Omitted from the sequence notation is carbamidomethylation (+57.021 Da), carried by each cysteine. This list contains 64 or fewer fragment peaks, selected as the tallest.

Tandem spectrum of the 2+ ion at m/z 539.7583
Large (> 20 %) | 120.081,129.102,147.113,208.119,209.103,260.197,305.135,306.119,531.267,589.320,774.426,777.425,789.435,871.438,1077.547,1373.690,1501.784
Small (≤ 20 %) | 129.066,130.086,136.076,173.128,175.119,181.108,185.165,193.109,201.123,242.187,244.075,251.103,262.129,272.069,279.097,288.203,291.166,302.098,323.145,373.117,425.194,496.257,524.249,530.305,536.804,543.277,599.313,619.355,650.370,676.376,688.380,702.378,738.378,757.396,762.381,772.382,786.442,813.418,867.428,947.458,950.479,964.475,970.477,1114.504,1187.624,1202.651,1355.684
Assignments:
- y1-H2O, 129.102
- y1-NH3, 130.086
- y1, 147.113
- b2-H2O, 272.069
- b3-H2O, 373.117
- y5, 589.320
- y6, 688.380
- y7, 789.435
Best candidate: ECTVDDLVK
Estimated confidence: 80%
Runners-up: ECTVDDVLK (prob. 5%)
Neutral mass: 1077.502 Da

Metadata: The sample was sourced from Nematostella vectensis. Cleaved with trypsin. The instrument in this experiment was Q Exactive. Fragment peaks have been charge-reduced to 1+ wherever their charge could be determined.